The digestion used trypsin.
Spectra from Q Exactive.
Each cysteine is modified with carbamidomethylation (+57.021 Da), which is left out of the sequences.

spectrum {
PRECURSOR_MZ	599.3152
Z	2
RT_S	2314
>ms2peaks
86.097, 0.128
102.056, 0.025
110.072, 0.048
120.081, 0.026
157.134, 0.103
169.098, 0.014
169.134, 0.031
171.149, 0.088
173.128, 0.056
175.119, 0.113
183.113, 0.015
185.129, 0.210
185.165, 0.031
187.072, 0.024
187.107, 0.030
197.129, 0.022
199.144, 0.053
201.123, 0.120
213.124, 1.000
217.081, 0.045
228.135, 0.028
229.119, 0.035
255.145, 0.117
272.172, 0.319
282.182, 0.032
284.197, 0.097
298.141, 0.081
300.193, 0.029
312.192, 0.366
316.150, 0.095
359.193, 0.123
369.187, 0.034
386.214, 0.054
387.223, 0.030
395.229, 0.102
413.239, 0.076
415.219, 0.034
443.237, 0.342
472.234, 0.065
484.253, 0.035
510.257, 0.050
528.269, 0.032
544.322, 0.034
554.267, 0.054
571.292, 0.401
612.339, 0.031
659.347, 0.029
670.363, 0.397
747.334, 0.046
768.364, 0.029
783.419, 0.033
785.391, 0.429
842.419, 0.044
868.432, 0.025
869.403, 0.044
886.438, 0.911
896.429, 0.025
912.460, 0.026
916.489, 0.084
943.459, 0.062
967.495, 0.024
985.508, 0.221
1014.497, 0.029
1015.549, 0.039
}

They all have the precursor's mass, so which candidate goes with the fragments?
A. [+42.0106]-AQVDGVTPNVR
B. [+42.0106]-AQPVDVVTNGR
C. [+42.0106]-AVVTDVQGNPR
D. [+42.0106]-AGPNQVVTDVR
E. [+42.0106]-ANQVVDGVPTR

Option C.

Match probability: 0.99
Assigned peaks:
- y1, 175.119
- y2, 272.172
- y3, 386.214
- y4, 443.237
- y5, 571.292
- y6, 670.363
- y7, 785.391
- y8, 886.438
- y9, 985.508
- b2, 213.124
- b3, 312.192
- b4, 413.239
- b5, 528.269
- y2-NH3, 255.145
- y3-NH3, 369.187
- y5-NH3, 554.267
- y7-NH3, 768.364
- y8-H2O, 868.432
- y9-H2O, 967.495
- y9-H2O(2+), 484.253
- b4-H2O, 395.229
- b5-H2O, 510.257
- a2, 185.129
- a3, 284.197
- int(VV-CO), 171.149
- int(VT-CO), 173.128
- int(VT-H2O), 183.113
- int(VV), 199.144
- int(VT), 201.123
- int(TD), 217.081
- int(VQ), 228.135
- int(VVT-H2O), 282.182
- int(VTD-H2O), 298.141
- int(VVT), 300.193
- int(VTD), 316.150
- int(VVTD), 415.219